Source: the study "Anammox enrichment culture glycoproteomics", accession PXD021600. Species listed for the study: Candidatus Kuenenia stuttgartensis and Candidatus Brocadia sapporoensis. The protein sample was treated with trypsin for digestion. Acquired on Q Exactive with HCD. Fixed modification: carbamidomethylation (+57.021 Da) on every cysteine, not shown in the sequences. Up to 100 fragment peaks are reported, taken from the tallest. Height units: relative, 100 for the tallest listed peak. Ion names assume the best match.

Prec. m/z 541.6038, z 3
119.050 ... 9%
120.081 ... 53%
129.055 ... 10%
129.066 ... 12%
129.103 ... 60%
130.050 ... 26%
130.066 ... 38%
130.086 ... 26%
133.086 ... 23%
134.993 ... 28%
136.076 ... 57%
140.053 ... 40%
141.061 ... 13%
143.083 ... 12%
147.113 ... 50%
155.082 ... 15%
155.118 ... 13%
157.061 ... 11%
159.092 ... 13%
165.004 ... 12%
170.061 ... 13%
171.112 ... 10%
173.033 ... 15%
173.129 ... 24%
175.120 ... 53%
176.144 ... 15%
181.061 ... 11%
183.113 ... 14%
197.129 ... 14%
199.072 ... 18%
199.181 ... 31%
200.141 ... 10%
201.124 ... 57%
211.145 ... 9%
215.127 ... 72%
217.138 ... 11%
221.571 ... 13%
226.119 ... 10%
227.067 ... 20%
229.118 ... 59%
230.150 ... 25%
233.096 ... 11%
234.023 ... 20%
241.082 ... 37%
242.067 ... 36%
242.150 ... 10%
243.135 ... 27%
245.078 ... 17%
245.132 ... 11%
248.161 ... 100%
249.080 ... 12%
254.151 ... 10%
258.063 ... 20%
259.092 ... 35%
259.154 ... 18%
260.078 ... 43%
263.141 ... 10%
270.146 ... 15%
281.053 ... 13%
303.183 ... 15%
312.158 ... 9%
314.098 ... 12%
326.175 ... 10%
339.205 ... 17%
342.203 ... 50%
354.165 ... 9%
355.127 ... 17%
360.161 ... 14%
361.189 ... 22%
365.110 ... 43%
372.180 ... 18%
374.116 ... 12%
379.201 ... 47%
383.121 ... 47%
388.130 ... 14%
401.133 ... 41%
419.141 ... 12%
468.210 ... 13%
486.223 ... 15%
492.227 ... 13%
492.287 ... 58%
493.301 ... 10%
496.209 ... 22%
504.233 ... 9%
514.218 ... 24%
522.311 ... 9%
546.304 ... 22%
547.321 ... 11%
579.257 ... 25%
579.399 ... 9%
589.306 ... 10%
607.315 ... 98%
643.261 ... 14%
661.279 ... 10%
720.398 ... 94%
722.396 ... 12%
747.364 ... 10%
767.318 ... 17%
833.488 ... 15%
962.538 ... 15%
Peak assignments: 129.103 [y1-H2O+], 130.086 [y1-NH3+], 147.113 [y1+], 227.067 [b2-H2O+], 230.150 [y2-H2O+], 245.078 [b2+], 248.161 [y2+], 314.098 [b3-H2O+], 342.203 [IID internal], 354.165 [IEE-H2O internal], 360.161 [DLM internal], 361.189 [y3-H2O+], 372.180 [IEE internal], 379.201 [y3+], 401.133 [b4-H2O+], 419.141 [b4+], 492.287 [y4+], 514.218 [b5-H2O+], 589.306 [y5-H2O+], 607.315 [y5+], 643.261 [b6-H2O+], 661.279 [b6+], 720.398 [y6+], 747.364 [y13++], 833.488 [y7+], 962.538 [y8+]
First choice: EDSSIEEIIDLMTK (99%)
PTMs: none
Elemental formula: C68H115N15O28S
Theoretical neutral mass: 1621.7757 Da
Precursor mass error: +8.6 ppm
Explained intensity: 36%
Backbone bonds with an ion: 11 of 13
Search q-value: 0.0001
Precursor neutral mass: 1621.790 Da